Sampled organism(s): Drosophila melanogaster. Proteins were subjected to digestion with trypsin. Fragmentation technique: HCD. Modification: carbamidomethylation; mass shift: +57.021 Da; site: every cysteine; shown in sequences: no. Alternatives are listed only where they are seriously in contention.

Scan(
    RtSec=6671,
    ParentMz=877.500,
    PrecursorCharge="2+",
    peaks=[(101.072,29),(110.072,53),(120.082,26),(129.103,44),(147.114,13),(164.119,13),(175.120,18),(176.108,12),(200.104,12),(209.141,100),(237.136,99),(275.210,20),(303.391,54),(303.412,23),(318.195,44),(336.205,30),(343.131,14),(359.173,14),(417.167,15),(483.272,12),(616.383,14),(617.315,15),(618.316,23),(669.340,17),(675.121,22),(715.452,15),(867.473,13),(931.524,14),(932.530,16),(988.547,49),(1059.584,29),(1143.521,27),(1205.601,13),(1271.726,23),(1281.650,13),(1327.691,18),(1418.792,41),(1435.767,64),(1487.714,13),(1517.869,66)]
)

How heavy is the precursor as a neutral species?
1752.985 Da, i.e. (m/z − 1.00728) × 2.

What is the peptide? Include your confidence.
HVVFGEVVEGLDVVKK
Confidence in the match: 0.99
Alternative assignments: -

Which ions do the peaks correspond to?
110.072 [Imm-H], 120.082 [Imm-F], 129.103 [y1-H2O], 147.114 [y1], 209.141 [a2], 237.136 [b2], 275.210 [y2], 318.195 [b3-H2O], 336.205 [b3], 483.272 [b4], 669.340 [b6], 867.473 [b8], 1271.726 [y12], 1281.650 [b12], 1418.792 [y13], 1517.869 [y14]